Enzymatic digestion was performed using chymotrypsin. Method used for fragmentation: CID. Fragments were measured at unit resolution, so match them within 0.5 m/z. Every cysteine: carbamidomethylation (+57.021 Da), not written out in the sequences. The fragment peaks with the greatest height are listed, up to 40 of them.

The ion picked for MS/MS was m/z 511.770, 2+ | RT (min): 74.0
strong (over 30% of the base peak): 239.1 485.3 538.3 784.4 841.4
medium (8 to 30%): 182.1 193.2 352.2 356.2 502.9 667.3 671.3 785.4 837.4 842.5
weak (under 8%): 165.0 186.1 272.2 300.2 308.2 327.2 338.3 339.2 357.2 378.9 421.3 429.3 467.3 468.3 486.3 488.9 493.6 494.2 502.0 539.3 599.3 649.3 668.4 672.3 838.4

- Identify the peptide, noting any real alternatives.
  GKGLEWIGY, probability 0.99

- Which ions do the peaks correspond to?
  165.0 is y1-NH3, 182.1 is y1, 186.1 is b2, 239.1 is y2, 338.3 is b4-H2O, 339.2 is b4-NH3, 352.2 is y3, 356.2 is b4, 357.2 is b4+i, 467.3 is b5-H2O, 485.3 is b5, 486.3 is b5+i, 502.9 is p-H2O²⁺, 538.3 is y4, 539.3 is y4+i, 649.3 is y5-H2O, 667.3 is y5, 668.4 is y5+i, 671.3 is b6, 672.3 is b6+i, 784.4 is b7, 785.4 is b7+i, 837.4 is y7, 838.4 is y7+i, 841.4 is b8, 842.5 is b8+i